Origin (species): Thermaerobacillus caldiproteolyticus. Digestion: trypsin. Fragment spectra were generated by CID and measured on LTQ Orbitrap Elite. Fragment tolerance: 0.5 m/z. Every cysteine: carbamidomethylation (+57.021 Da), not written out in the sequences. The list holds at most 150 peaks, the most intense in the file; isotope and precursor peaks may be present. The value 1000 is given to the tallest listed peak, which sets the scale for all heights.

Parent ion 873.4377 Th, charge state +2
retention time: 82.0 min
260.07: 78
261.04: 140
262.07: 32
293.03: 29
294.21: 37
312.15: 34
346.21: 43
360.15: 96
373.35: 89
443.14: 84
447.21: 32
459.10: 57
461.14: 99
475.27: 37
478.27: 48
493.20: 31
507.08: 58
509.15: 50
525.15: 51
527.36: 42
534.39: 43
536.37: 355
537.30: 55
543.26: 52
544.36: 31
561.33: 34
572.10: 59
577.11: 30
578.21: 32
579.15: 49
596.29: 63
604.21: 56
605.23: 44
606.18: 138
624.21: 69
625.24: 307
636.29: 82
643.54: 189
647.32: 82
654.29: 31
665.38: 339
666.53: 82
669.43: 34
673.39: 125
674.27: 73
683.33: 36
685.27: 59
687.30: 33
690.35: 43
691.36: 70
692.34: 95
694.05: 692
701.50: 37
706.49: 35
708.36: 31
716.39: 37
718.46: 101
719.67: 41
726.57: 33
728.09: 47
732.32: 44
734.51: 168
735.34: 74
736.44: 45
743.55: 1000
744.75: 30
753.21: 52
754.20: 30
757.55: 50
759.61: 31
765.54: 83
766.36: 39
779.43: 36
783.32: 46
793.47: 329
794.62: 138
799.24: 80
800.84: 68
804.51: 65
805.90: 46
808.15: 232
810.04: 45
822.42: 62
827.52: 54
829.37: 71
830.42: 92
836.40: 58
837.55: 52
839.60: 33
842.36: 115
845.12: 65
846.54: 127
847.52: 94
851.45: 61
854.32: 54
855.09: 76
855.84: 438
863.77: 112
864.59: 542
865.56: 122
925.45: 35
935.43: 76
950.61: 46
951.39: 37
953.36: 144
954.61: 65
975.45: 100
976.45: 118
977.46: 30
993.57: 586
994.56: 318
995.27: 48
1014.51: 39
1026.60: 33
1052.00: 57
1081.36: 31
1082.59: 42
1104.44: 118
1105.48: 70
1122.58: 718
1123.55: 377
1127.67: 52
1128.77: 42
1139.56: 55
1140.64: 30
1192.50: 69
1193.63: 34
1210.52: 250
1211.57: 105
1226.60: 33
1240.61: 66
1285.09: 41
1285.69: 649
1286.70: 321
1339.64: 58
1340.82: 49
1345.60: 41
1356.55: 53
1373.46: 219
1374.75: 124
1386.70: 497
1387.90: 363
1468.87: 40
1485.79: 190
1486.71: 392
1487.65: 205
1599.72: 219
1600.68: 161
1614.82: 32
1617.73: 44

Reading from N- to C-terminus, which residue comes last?
K = lysine.

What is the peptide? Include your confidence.
#1 MEVTYEEAKEYLLK [99%]

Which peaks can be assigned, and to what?
b2 at 261.04 | b3 at 360.15 | y3 at 373.35 | b4-H2O at 443.14 | b4 at 461.14 | y4 at 536.37 | y4 iso1 at 537.30 | a5 at 596.29 | b5-H2O at 606.18 | b5 at 624.21 | y10^2 at 643.54 | y5-H2O at 647.32 | y5 at 665.38 | y5 iso1 at 666.53 | y11^2 at 694.05 | y12-H2O^2 at 734.51 | y12^2 at 743.55 | b6 at 753.21 | b6 iso1 at 754.20 | y6 at 793.47 | y6 iso1 at 794.62 | y13^2 at 808.15 | y7-H2O at 846.54 | a7 at 854.32 | b8-H2O at 935.43 | b8 at 953.36 | y8-H2O at 975.45 | y8-NH3 at 976.45 | y8-NH3 iso1 at 977.46 | y8 at 993.57 | y8 iso1 at 994.56 | y9 at 1122.58 | y9 iso1 at 1123.55 | b10-H2O at 1192.50 | b10-H2O iso1 at 1193.63 | b10 at 1210.52 | b10 iso1 at 1211.57 | y10 at 1285.69 | y10 iso1 at 1286.70 | a11 at 1345.60 | b11-NH3 at 1356.55 | b11 at 1373.46 | y11 at 1386.70 | y12 at 1485.79 | b12 at 1486.71 | b12 iso1 at 1487.65 | b13 at 1599.72 | b13 iso1 at 1600.68 | y13 at 1614.82

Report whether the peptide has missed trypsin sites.
1, C-terminal to K9.

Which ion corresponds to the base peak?
m/z 743.55: y12^2, the last 12 residues (VTYEEAKEYLLK), charge 2+.

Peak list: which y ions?
y3, y4, y5, y6, y8, y9, y10, y11, y12 and y13.

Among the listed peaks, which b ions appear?
b2, b3, b4, b5, b6, b8, b10, b11, b12 and b13.